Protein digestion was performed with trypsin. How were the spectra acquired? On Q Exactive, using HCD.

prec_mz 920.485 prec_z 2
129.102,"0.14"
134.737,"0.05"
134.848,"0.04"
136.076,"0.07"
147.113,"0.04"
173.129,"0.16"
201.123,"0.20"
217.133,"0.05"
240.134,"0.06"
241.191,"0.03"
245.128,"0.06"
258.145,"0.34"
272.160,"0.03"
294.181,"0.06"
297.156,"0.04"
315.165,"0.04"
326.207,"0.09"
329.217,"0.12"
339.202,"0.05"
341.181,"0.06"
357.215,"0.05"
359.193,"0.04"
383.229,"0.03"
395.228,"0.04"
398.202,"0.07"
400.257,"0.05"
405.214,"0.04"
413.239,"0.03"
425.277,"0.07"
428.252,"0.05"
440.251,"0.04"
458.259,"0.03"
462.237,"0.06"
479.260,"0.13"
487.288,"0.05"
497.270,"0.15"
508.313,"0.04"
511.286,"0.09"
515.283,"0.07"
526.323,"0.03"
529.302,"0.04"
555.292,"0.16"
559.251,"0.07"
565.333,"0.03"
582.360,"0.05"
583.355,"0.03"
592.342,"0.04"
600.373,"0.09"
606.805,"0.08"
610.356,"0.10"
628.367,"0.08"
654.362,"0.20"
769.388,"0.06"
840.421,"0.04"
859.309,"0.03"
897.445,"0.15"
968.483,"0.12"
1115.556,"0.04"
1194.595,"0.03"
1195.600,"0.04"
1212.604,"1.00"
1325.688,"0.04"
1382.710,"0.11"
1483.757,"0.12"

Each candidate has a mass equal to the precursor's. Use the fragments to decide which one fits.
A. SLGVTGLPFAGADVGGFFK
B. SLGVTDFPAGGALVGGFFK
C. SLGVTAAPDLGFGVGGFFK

SLGVTGLPFAGADVGGFFK, option A. b and y ion matches: 20 for A, 10 for B and 11 for C.

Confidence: 0.99
Marked peaks: 129.102 = y1-H2O, 147.113 = y1, 173.129 = a2, 201.123 = b2, 217.133 = int(PF-CO), 240.134 = b3-H2O, 245.128 = int(PF), 258.145 = b3, 272.160 = int(TGL), 294.181 = y2, 315.165 = int(GVTG), 329.217 = a4, 339.202 = b4-H2O, 357.215 = b4, 440.251 = b5-H2O, 458.259 = b5, 487.288 = a6, 497.270 = b6-H2O, 515.283 = b6, 555.292 = y5, 559.251 = int(PFAGAD), 600.373 = a7, 606.805 = y12++, 610.356 = b7-H2O, 628.367 = b7, 654.362 = y6, 769.388 = y7, 840.421 = y8, 897.445 = y9, 968.483 = y10, 1115.556 = y11, 1194.595 = y12-H2O, 1195.600 = y12-H2O isotope, 1212.604 = y12, 1325.688 = y13, 1382.710 = y14, 1483.757 = y15